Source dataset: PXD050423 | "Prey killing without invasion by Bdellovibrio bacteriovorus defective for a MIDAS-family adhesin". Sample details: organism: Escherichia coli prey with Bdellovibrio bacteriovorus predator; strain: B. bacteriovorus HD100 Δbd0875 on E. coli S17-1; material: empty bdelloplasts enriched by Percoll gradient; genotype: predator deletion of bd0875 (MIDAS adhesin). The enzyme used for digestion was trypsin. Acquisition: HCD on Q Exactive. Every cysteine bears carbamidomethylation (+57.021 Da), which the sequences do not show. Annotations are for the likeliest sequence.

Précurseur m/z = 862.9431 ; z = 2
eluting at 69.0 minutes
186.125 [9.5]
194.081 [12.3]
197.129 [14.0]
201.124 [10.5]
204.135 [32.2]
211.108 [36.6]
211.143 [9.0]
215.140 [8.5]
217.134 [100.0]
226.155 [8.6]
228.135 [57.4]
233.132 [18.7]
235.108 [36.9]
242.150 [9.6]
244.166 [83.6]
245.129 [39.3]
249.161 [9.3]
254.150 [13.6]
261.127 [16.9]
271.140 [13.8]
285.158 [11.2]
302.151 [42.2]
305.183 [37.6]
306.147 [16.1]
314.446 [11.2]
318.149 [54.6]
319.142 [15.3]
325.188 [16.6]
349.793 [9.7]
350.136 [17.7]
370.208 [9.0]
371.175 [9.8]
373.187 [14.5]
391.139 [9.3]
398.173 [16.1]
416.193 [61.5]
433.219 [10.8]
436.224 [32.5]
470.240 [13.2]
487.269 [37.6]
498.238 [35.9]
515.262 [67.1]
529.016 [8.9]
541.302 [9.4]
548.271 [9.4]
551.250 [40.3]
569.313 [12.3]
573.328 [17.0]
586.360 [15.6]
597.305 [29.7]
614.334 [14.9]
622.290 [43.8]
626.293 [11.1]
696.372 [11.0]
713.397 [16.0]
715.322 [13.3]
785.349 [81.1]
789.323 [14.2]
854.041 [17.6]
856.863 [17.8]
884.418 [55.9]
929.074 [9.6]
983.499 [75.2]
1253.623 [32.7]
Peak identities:
204.135	y2
305.183	y3
436.224	y4
551.250	y5
622.290	y6
785.349	y7
884.418	y8
983.499	y9
1253.623	y12
228.135	b2
325.188	b3
186.125	y2-H2O
211.108	b2-NH3
626.293	b6-NH3
271.140	int. GNV
302.151	int. PFG
319.142	int. FGN
350.136	int. YAD
370.208	int. GNVV
373.187	int. QPF
416.193	int. PFGN
515.262	int. PFGNV
614.334	int. PFGNVV
Match: VQPFGNVVVYADMTGK - high, 99%
Calculated mass: 1723.8603 Da
Error: +6.6 ppm
Residues the ladder does not order: V1-Q2, G5-V7, G15-K16